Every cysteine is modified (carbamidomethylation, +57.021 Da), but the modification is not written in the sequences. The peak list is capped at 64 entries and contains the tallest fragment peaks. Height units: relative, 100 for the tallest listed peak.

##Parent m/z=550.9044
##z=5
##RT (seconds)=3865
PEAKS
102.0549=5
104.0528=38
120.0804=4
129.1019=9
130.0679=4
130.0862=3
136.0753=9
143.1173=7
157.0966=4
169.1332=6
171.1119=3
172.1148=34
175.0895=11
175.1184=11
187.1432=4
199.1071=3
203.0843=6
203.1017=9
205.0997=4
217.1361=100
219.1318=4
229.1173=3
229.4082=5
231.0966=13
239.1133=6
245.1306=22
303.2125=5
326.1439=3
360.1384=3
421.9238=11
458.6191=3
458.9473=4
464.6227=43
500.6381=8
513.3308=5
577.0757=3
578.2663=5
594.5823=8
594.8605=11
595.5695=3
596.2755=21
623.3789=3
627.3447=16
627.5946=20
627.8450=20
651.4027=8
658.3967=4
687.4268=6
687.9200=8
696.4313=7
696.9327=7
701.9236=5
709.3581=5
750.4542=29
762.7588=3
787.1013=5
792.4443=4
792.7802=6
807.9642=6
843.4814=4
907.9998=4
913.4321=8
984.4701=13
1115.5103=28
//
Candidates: {"MIMATNRPDTLDPALLRPGRLDRK": "60%"}
Peak annotations: 104.0528 imm M; 129.1019 y1-H2O; 130.0862 y1-NH3; 217.1361 a2; 245.1306 b2; 303.2125 y2; 464.6227 y12³⁺; 687.4268 y5; 687.9200 y12-NH3²⁺; 696.4313 y12²⁺; 696.9327 y12²⁺ iso1; 792.4443 y21³⁺; 792.7802 y21³⁺ iso1

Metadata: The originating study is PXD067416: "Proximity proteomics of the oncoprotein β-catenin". The sample originates from Homo sapiens. The sample: strain: HEK293T; material: cells, streptavidin pull-down of biotinylated proteins; treatment: biotin; dose: 500 µM biotin; time: 3 h biotin labelling; medium: DMEM with 10% fetal bovine serum. Peptides were produced with trypsin as the protease. Instrument = LTQ Orbitrap Velos; fragmentation = HCD.